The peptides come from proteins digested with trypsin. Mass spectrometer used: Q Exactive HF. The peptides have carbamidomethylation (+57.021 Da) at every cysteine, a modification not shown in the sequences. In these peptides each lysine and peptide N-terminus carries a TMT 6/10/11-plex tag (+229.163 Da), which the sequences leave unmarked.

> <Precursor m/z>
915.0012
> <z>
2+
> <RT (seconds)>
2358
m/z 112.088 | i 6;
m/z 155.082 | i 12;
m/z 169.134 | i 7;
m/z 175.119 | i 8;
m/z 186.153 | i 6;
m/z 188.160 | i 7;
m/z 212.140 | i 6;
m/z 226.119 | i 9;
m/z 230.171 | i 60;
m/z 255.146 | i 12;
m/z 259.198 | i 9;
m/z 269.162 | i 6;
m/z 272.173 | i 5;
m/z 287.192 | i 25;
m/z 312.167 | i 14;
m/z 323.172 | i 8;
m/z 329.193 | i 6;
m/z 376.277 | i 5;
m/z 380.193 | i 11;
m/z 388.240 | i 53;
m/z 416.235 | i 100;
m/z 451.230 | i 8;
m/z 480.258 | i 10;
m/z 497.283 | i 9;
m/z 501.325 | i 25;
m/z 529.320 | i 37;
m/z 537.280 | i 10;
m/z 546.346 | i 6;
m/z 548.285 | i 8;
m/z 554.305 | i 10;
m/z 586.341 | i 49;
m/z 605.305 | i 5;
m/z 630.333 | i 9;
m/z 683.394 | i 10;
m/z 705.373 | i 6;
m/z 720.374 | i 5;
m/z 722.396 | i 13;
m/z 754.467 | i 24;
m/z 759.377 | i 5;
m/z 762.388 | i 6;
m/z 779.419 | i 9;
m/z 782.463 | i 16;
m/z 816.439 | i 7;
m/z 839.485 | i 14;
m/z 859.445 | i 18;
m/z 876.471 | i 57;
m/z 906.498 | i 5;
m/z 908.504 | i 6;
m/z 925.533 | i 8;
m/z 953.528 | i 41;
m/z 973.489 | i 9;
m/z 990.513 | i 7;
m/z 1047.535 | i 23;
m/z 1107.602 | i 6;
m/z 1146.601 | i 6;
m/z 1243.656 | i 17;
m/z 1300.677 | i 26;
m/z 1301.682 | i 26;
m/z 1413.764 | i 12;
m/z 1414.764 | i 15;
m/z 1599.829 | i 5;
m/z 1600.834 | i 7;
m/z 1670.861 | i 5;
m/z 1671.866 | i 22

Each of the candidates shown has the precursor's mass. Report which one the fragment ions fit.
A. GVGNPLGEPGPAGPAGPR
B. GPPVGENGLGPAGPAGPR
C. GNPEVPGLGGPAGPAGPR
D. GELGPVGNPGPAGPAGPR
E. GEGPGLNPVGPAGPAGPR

It is D, GELGPVGNPGPAGPAGPR. The counts of b and y ions that match are 11 for A, 9 for B, 9 for C, 23 for D and 11 for E.

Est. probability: 99%
Marked peaks: 416.24 = b2; 230.17 = intact tag; 876.47 = y10; 388.24 = a2; 586.34 = b4; 953.53 = b8; 529.32 = b3; 1300.68 = y15; 1301.68 = y15 isotope; 501.33 = a3; 287.19 = b1; 754.47 = a6; 1047.54 = y12; 859.45 = y10-NH3; 1243.66 = y14; 782.46 = b6; 1414.76 = y16 isotope; 312.17 = y3-NH3; 839.49 = b7; 722.40 = y8; 155.08 = int GP; 1413.76 = y16; 255.15 = y2-NH3; 380.19 = int PGPAG; 683.39 = b5; 537.28 = y6-NH3; 554.31 = y6; 480.26 = y5-NH3; 259.20 = a1; 973.49 = y11-NH3; 779.42 = y9; 226.12 = int GPA; 497.28 = y5; 175.12 = y1; 925.53 = a8; 323.17 = int PGPA; 451.23 = int PAGPAG; 990.51 = y11; 329.19 = y3; 1107.60 = b10; 705.37 = y8-NH3; 1146.60 = y13; 112.09 = Imm-R-NH3; 762.39 = y9-NH3; 272.17 = y2